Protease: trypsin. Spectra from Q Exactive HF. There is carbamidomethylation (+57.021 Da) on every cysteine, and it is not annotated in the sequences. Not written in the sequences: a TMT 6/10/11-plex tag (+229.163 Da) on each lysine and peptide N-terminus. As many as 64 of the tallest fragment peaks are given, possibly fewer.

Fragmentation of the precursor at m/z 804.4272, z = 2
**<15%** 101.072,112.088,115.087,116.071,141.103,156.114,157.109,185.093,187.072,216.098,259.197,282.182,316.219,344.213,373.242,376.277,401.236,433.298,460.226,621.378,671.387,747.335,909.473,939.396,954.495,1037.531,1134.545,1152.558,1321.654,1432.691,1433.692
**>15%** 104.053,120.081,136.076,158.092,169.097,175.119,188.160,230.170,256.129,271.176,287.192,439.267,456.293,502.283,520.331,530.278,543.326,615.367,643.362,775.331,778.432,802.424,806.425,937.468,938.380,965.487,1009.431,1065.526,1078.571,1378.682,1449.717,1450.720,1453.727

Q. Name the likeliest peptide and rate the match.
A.
#1 GGGELYMQSPALR: 99%

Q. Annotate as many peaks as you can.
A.
ion	m/z
y1	175.119
y4	456.293
y5	543.326
y6	671.387
y7	802.424
y8	965.487
y9	1078.571
y12	1321.654
b1	287.192
b2	344.213
b3	401.236
b4	530.278
b5	643.362
b6	806.425
b7	937.468
b8	1065.526
b9	1152.558
y1-H2O	157.109
y1-NH3	158.092
y2-NH3	271.176
y4-NH3	439.267
b9-H2O	1134.545
a1	259.197
a2	316.219
a3	373.242
a4	502.283
a5	615.367
a6	778.432
a7	909.473
a8	1037.531
internal PA-CO	141.103
internal PA	169.097
internal SP	185.093
internal GE	187.072
internal QS	216.098
internal SPA	256.129
internal PAL	282.182
immonium Q	101.072
immonium M	104.053
immonium R-NH3	112.088
immonium Y	136.076
cleaved tag	230.170
Apparently also in the isolation window: DDEGEYAFYAGENTTSGK (3+), giving y1 376.277, y2 433.298, b2 460.226, y3 520.331, y4 621.378, b5 775.331, b7 1009.431